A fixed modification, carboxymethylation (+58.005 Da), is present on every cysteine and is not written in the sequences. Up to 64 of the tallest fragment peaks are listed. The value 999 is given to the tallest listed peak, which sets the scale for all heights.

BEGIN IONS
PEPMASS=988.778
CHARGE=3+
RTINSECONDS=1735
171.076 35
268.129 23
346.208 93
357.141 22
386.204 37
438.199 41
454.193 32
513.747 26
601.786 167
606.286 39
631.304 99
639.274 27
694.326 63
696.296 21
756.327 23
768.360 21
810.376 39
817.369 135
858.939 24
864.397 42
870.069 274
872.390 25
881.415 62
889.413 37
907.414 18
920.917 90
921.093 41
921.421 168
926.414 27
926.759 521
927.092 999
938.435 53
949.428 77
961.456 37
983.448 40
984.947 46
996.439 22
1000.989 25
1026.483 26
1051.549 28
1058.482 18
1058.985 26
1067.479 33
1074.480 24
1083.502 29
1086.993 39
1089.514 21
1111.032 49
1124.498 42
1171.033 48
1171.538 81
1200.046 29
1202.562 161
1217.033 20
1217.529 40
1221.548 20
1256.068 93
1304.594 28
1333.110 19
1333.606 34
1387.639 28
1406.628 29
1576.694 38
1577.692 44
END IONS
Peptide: GEP[Oxidation]GPP[Oxidation]GPAGFAGP[Oxidation]P[Oxidation]GADGQP[Oxidation]GAKGEP[Oxidation]GDAGAK (35%)
Fragment ions: int P[Oxidation]GP (268.129); y4 (346.208); b4 (357.141); int AKGE (386.204); int P[Oxidation]GPP[Oxidation]G (438.199); b5 (454.193); y7 (631.304); y9 (817.369); y19²⁺ (864.397); y20²⁺ (920.917); y20²⁺ M+1 (921.421); y31³⁺ (926.759); y31³⁺ M+1 (927.092); y21²⁺ (949.428); y22²⁺ (984.947); b11 (996.439); y23²⁺ (1058.482); y23²⁺ M+1 (1058.985); b12 (1067.479); b24²⁺ (1074.480); y24²⁺ (1086.993); b13 (1124.498); y26²⁺ (1171.033); y26²⁺ M+1 (1171.538); y28²⁺ (1256.068); y29²⁺ (1304.594); y30²⁺ (1333.110); y30²⁺ M+1 (1333.606)

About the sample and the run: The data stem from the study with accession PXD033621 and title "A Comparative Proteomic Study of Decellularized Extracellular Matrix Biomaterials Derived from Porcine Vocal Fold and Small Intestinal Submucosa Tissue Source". The sample analysed here came from Sus scrofa. Sample conditions: material: small intestinal submucosa; treatment: decellularized (commercial). Protein cleavage by trypsin. Source instrument: Orbitrap Fusion.